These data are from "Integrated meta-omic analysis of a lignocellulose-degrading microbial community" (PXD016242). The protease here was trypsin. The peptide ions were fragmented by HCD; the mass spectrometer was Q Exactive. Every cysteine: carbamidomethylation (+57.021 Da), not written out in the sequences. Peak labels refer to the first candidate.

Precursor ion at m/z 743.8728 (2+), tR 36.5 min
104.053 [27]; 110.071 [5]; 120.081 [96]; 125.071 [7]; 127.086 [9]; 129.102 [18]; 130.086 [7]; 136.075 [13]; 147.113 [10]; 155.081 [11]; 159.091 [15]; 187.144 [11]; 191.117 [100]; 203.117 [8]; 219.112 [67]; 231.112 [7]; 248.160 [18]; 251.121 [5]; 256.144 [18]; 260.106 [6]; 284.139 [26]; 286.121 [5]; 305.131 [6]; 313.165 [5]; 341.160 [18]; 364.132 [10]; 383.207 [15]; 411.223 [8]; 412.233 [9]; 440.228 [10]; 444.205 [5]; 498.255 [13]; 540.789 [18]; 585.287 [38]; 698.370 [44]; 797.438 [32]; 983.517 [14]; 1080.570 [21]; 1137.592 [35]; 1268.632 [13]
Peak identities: 104.053 M immonium | 120.081 F immonium | 127.086 internal-GP-CO | 129.102 y1-H2O | 130.086 y1-NH3 | 136.075 Y immonium | 147.113 y1 | 155.081 internal-GP | 159.091 W immonium | 191.117 a2 | 219.112 b2 | 248.160 y2 | 256.144 internal-PW-CO | 284.139 internal-PW | 286.121 internal-MGP | 341.160 internal-GPW | 383.207 internal-PWV | 411.223 y3 | 440.228 internal-GPWV | 498.255 y4 | 540.789 y9++ | 585.287 y5 | 698.370 y6 | 797.438 y7 | 983.517 y8 | 1080.570 y9 | 1137.592 y10 | 1268.632 y11
Plausible peptides:
#1 AFMGPWVISSYTK - near certain, 99%
Molecular formula: C71H103N15O18S
Monoisotopic mass: 1485.7326 Da
Intensity explained: 90%
Backbone bonds with an ion: 11 of 12
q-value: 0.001
Protein: Extracellular solute-binding protein family 1 (Cthe_1020, A3DE73)
Protein positions: 291-303
Taxon: Acetivibrio thermocellus
Observed mass: 1485.731 Da
Termini: one end was not made by the enzyme